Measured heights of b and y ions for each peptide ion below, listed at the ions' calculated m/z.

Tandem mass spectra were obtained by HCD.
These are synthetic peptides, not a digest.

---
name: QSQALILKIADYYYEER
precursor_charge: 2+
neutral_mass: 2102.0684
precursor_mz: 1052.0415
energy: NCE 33
mz: [175.119, 216.098, 304.162, 344.156, 415.194, 433.204, 528.278, 641.362, 675.322, 731.864, 754.446, 759.331, 788.406, 844.948, 880.467, 882.541, 922.394, 944.496, 988.012, 995.625, 1037.421, 1066.662, 1108.458, 1181.689, 1221.542, 1349.637, 1462.721, 1575.805, 1688.889]
intensity: [19, 11, 25, 20, 37, 3, 40, 26, 4, 2, 7, 9, 4, 6, 6, 2, 82, 10, 7, 13, 28, 5, 82, 7, 100, 78, 79, 32, 8]
label: ["y1+", "b2+", "y2+", "b3+", "b4+", "y3+", "b5+", "b6+", "y10++", "y11++", "b7+", "y5+", "y12++", "y13++", "y14++", "b8+", "y6+", "y15++", "y16++", "b9+", "y7+", "b10+", "y8+", "b11+", "y9+", "y10+", "y11+", "y12+", "y13+"]

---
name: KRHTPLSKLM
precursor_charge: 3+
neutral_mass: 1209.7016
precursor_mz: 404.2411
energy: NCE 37
mz: [150.058, 211.635, 262.159, 263.142, 285.203, 344.707, 367.227, 391.237, 422.262, 478.269, 523.310, 591.353, 688.406, 733.447, 820.479]
intensity: [100, 31, 12, 20, 45, 24, 16, 24, 32, 27, 20, 13, 17, 25, 13]
label: ["y1+", "b3++", "b4++", "y2+", "b2+", "y6++", "b6++", "y3+", "b3+", "y4+", "b4+", "y5+", "y6+", "b6+", "b7+"]

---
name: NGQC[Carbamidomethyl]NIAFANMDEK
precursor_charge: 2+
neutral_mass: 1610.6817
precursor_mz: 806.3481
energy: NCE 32
mz: [147.113, 172.072, 276.155, 300.130, 391.182, 460.161, 522.223, 574.204, 636.266, 687.288, 707.303, 758.325, 854.371, 905.393, 925.408, 1038.492, 1152.535, 1312.566]
intensity: [9, 11, 22, 30, 21, 10, 21, 4, 33, 6, 50, 2, 53, 1, 100, 20, 18, 22]
label: ["y1+", "b2+", "y2+", "b3+", "y3+", "b4+", "y4+", "b5+", "y5+", "b6+", "y6+", "b7+", "y7+", "b8+", "y8+", "y9+", "y10+", "y11+"]